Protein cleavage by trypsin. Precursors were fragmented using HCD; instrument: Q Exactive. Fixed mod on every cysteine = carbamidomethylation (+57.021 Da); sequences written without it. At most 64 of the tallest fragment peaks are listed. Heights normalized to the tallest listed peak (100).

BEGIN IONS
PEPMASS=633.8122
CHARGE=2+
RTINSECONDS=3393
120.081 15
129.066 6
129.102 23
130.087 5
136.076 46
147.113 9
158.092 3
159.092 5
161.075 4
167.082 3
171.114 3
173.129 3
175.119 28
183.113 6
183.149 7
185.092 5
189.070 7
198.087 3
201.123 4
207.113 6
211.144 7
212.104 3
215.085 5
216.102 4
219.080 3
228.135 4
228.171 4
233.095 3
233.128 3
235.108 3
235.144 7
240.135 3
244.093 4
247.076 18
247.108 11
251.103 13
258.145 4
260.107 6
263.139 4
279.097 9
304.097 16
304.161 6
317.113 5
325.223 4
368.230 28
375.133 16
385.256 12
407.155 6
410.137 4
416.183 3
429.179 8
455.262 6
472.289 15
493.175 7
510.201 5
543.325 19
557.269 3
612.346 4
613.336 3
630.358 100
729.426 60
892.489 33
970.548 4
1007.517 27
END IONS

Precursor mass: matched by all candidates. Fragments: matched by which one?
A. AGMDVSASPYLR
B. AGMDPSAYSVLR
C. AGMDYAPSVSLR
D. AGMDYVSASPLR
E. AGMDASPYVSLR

AGMDYVSASPLR, candidate D.

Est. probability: 0.99
Fragment annotation: b2 (129.07), immonium Y (136.08), y1-NH3 (158.09), int(GM-CO) (161.08), int(SP-H2O) (167.08), y1 (175.12), int(PL-CO) (183.15), int(SP) (185.09), int(GM) (189.07), int(PL) (211.14), int(MD-CO) (219.08), int(YV-CO) (235.14), int(VSA-H2O) (240.14), int(MD) (247.08), int(DY-CO) (251.10), int(VSA) (258.15), b3 (260.11), int(YV) (263.14), int(DY) (279.10), int(GMD) (304.10), y3-NH3 (368.23), b4 (375.13), y3 (385.26), int(MDY) (410.14), y4-NH3 (455.26), y4 (472.29), y5 (543.33), y6-H2O (612.35), y6-NH3 (613.34), y6 (630.36), y7 (729.43), y8 (892.49), y9 (1007.52)